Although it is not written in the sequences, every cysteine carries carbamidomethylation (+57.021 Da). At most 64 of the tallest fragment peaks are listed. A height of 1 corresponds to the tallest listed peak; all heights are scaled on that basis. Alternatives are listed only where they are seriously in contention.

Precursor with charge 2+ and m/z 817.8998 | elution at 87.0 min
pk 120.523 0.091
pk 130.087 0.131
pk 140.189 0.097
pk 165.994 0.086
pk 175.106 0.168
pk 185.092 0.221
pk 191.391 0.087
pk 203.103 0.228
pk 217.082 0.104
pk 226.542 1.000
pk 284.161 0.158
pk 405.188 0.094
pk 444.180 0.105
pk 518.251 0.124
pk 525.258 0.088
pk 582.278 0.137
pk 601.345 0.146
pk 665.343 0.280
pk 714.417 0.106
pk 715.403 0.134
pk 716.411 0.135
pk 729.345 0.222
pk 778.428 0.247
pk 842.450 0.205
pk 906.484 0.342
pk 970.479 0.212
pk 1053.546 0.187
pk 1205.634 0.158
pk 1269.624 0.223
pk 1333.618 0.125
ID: TTVDTFQIFLM[Oxidation]M[Oxidation]R
Reliability: almost certain
PTMs: oxidation on M11 and oxidation on M12 | Precursor error: +0.4 ppm | Matched intensity: 44% | Stretches of unproven order: D4-T5, Q7-I8, L10-R13
Annotated peaks:
582.278 y4
729.345 y5
970.479 y7
1333.618 y10
203.103 b2
518.251 b5
665.343 y5-CH4SO
778.428 y6-CH4SO
906.484 y7-CH4SO
185.092 b2-H2O
284.161 b3-H2O
175.106 a2

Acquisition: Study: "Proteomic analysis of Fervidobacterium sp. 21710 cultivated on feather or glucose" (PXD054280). Sample details: organism: Fervidobacterium sp; strain: DSM 21710; genome: CP126500. Enzyme used for proteolysis: trypsin. Instrument: Orbitrap Exploris 480.